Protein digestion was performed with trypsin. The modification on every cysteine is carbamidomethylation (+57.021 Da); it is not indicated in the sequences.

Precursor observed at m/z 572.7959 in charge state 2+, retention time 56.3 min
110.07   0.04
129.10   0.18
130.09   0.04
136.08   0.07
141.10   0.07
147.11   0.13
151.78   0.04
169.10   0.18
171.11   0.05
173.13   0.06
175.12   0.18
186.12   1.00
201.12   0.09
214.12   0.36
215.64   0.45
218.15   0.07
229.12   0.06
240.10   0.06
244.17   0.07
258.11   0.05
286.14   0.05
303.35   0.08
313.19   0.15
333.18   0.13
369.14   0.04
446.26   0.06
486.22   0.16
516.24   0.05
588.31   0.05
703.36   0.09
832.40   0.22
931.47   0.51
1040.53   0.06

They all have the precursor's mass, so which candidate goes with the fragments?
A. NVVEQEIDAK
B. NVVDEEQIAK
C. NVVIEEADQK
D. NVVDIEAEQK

Best fit: A

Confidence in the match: 99%
Peaks accounted for: 129.10 = y1-H2O+, 130.09 = y1-NH3+, 147.11 = y1+, 186.12 = a2+, 201.12 = y2-NH3+, 214.12 = b2+, 218.15 = y2+, 229.12 = int. VE, 240.10 = int. EQ-H2O, 258.11 = int. EQ, 313.19 = b3+, 333.18 = y3+, 446.26 = y4+, 486.22 = int. VEQE, 703.36 = y6+, 832.40 = y7+, 931.47 = y8+